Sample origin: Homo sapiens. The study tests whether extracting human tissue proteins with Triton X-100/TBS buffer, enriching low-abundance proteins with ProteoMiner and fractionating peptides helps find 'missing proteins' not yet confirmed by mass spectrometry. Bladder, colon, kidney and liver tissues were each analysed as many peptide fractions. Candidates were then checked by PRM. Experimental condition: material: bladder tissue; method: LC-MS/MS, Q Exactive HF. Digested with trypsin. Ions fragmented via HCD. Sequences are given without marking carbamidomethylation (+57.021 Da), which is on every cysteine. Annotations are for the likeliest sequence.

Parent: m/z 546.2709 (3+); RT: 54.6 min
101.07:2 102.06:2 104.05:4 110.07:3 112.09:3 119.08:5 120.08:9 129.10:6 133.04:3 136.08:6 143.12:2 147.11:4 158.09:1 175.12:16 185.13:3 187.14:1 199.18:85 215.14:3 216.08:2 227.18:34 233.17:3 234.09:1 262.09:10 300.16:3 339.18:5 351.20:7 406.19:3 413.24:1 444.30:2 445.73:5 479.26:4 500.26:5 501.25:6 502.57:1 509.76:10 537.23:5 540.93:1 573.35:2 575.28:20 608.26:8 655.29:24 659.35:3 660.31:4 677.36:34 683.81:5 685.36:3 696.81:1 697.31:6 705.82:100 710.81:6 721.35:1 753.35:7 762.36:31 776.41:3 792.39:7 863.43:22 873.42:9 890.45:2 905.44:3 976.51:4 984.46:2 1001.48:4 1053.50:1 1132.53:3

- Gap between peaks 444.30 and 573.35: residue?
  The match is glutamate (E): gap 129.05, residue mass 129.04.

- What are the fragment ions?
  immonium Q (101.07); immonium E (102.06); immonium M (104.05); immonium R-NH3 (112.09); immonium C(cam) (133.04); y1-NH3 (158.09); y1 (175.12); int. LT-CO (187.14); a2 (199.18); int. LT (215.14); b2 (227.18); int. TC-CO (234.09); int. TC (262.09); y3 (444.30); y7²⁺ (445.73); y8-NH3²⁺ (501.25); y8²⁺ (509.76); y4 (573.35); y9²⁺ (575.28); y10²⁺ (655.29); y5-NH3 (685.36); y11-H2O²⁺ (696.81); y11-NH3²⁺ (697.31); y11²⁺ (705.82); y12-H2O²⁺ (753.35); y12²⁺ (762.36); y7-NH3 (873.42); y7 (890.45); y8-NH3 (1001.48); y9-NH3 (1132.53)

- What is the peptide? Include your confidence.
  ILTCMQGMEEIRR (confident)

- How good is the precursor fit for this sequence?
  The calculated m/z is 546.2704, so the error is +0.8 ppm.

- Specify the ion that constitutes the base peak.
  At m/z 705.82: y11²⁺, corresponding to the last 11 residues (TCMQGMEEIRR), charge 2+.

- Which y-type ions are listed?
  y1, y3, y4, y7, y8, y9, y10, y11 and y12.

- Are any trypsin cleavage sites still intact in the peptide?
  1, namely after R12.